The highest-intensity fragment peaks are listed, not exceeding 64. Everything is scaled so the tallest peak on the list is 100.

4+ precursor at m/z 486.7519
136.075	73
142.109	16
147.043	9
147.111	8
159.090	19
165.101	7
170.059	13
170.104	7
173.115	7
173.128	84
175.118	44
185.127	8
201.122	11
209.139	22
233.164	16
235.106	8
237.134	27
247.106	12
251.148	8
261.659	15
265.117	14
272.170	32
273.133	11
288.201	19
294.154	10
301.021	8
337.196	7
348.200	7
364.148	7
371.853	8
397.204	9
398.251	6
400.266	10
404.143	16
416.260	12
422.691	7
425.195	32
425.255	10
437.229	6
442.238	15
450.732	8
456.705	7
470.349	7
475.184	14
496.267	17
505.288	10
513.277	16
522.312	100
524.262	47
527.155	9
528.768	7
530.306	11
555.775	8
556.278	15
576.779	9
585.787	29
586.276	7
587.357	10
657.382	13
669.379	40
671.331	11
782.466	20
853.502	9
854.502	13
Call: HVGMVFQEYALFPHLR
Estimated probability: 99%
Precursor error: -4.7 ppm; Bonds covered: 12 of 15; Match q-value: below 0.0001; Protein: Spermidine/putrescine import ATP-binding protein PotA (potA, A0A0K2G9S3); Residues: 107-122; Taxon: Nitrospira moscoviensis; Stretches of unproven order: H1-V2, Q7-Y9
Fragment annotation: 175.118 [y1] | 288.201 [y2] | 425.255 [y3] | 522.312 [y4] | 261.659 [y4++] | 669.379 [y5] | 782.466 [y6] | 853.502 [y7] | 237.134 [b2] | 294.154 [b3] | 425.195 [b4] | 524.262 [b5] | 671.331 [b6] | 505.288 [y4-NH3] | 209.139 [a2] | 496.267 [a5] | 185.127 [internal-AL] | 235.106 [internal-YA] | 251.148 [internal-HL] | 348.200 [internal-PHL] | 364.148 [internal-EYA] | 136.075 [immonium Y]

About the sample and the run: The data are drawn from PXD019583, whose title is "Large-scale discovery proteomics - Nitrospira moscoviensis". The sample under study is from Nitrospira moscoviensis. Conditions of this sample: run type: fraction series; strain: M-1; genome: NZ_CP011801.1; material: cells; medium: NOB mineral salts medium with nitrite; setting: membrane bioreactor, steady state; extract: soluble protein fraction, high pH reversed-phase fractionated; fraction: high pH fraction 8. Enzyme used for proteolysis: trypsin. Instrument for these spectra: Q Exactive.